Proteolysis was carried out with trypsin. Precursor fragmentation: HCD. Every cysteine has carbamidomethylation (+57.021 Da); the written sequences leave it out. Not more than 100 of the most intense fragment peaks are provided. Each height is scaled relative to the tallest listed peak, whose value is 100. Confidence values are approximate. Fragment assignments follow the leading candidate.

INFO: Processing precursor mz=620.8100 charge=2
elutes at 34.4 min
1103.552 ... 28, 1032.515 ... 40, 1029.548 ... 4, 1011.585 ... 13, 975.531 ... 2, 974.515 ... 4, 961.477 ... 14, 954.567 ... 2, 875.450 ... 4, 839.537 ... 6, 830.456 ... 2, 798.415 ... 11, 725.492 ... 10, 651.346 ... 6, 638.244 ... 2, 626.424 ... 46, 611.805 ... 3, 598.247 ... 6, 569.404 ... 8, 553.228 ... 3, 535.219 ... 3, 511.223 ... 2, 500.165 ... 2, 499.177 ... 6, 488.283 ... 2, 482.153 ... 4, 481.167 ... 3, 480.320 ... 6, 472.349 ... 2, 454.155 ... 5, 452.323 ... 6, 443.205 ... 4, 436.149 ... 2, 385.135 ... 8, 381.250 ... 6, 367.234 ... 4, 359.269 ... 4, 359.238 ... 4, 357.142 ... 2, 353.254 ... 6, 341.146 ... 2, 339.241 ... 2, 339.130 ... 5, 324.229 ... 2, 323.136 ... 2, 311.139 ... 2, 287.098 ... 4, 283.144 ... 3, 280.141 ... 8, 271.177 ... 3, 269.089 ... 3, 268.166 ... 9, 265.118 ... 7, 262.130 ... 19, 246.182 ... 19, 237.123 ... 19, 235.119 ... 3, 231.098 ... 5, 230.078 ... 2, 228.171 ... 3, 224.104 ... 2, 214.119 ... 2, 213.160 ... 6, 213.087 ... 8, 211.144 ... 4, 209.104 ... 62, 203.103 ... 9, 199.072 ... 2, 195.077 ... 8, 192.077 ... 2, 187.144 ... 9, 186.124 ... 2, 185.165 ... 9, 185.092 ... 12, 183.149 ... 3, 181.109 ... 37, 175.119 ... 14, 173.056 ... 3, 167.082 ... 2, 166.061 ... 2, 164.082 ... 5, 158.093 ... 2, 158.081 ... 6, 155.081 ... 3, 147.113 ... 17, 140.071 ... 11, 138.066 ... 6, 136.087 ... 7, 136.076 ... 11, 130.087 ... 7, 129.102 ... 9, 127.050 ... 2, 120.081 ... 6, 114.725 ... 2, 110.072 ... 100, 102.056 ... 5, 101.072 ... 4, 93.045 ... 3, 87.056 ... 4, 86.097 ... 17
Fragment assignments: 175.119 is y1 +R | 359.238 is y3 +AI | 488.283 is y4 +E | 651.346 is y5 +Y | 798.415 is y6 +F | 961.477 is y7 +Y | 1032.515 is y8 +A | 1103.552 is y9 +A | 209.104 is b2 +HA | 280.141 is b3 +A | 443.205 is b4 +Y | 158.093 is y1-NH3 | 271.177 is y2-NH3 | 262.130 is b3-H2O | 181.109 is a2 | 611.805 is parent-H2O++ | 283.144 is internal YF-CO | 311.139 is internal YF | 86.097 is imm. L/I | 102.056 is imm. E | 110.072 is imm. H | 120.081 is imm. F | 136.076 is imm. Y
Putative peptide: HAAYFYEAIR
Confidence: 99%
Alternative assignments: none found
PTMs: none
Formula: C59H81N15O15
Precursor mass error: +1.4 ppm
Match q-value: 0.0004
Peptide ends: one end was not made by the enzyme
Order not fixed by the main ion series: A8-I9